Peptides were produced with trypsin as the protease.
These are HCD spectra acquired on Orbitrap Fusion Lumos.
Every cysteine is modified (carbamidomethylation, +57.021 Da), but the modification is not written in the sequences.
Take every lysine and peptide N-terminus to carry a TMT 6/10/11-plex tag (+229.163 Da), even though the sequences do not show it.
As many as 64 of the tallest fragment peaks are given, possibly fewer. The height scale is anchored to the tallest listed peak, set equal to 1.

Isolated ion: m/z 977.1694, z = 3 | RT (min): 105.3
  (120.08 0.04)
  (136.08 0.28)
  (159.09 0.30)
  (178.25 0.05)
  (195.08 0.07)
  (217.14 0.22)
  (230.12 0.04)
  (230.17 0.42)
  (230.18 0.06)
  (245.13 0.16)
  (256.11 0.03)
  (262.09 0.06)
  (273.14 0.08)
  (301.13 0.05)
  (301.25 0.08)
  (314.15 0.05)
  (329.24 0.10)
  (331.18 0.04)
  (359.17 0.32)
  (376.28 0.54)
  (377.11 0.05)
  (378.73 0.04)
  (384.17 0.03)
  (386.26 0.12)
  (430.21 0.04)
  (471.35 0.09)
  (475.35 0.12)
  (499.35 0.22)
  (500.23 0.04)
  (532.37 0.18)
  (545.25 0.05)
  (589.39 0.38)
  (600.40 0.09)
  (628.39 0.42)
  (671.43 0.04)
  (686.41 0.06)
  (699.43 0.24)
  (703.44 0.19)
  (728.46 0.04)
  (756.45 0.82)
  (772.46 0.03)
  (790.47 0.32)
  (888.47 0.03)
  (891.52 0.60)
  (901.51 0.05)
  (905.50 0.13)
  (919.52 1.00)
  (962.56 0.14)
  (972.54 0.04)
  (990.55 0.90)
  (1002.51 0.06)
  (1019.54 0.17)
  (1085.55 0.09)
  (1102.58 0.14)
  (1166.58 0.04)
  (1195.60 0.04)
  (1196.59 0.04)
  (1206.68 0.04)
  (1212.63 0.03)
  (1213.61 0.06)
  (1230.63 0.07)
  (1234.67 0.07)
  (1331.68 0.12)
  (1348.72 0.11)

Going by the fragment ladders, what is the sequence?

Charge 3+ and m/z 977.1694 put the neutral mass of the precursor at 2928.486 Da.

With water plus a proton (19.018) as the starting point, the y ladder from the C-terminus reads:
y1 376.28: +357.26 = K(+229.16)
y2 475.35: +99.07 = V
y3 532.37: +57.02 = G
y4 589.39: +57.02 = G
y5 703.44: +114.05 = N
y6 790.47: +87.03 = S
y7 905.50: +115.03 = D
y8 1019.54: +114.04 = N
y9 1166.58: +147.04 = M(+15.99)
Last y ion to MH+: 1762.91 = a gap, left open

b series read N-terminus first; origin at a proton (1.007):
b1 329.24: +328.23 = V with the terminal +229.16
b2 386.26: +57.02 = G
b3 499.35: +113.09 = L/I
b4 628.39: +129.04 = E
b5 699.43: +71.04 = A
b6 756.45: +57.02 = G
b7 919.52: +163.07 = Y
b8 990.55: +71.03 = A
b10 1234.67: +244.12 = possibly F + P, or L/I + M (order not shown)
b11 1348.72: +114.05 = N

Across the two ladders, b 1348.72 to the complement of y 1166.58: 415.20 = a gap, left open

These steps get as far as VGLEAGYA<gap 244.12>N<gap 415.20>M[+15.9949]NDSNGGVK, leaving the gaps open. Read L as L or I.

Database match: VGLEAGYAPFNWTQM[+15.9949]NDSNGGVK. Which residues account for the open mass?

244.12: PF, 244.121 by calculation
415.20: WTQ, 415.186 by calculation
Peptide mass: 2928.448 Da (calculated).

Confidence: near certain
Fragment annotation: {"376.28": "y1", "475.35": "y2", "532.37": "y3", "589.39": "y4", "703.44": "y5", "790.47": "y6", "905.50": "y7", "1019.54": "y8", "1166.58": "y9", "329.24": "b1", "386.26": "b2", "499.35": "b3", "628.39": "b4", "699.43": "b5", "756.45": "b6", "919.52": "b7", "990.55": "b8", "1234.67": "b10", "1348.72": "b11", "686.41": "y5-17", "772.46": "y6-18", "888.47": "y7-17", "1002.51": "y8-17", "1102.58": "y9-64", "1230.63": "y10-64", "1331.68": "y11-64", "901.51": "b7-18", "972.54": "b8-18", "301.25": "a1", "471.35": "a3", "600.40": "a4", "671.43": "a5", "728.46": "a6", "891.52": "a7", "962.56": "a8", "1206.68": "a10", "217.14": "internal PF-28", "230.12": "internal TQ", "245.13": "internal PF", "262.09": "internal M[+15.9949]N", "273.14": "internal NW-28", "301.13": "internal NW", "359.17": "internal PFN", "377.11": "internal M[+15.9949]ND", "430.21": "internal APFN", "545.25": "internal PFNW", "120.08": "imm F", "136.08": "imm Y", "159.09": "imm W", "230.17": "intact tag"}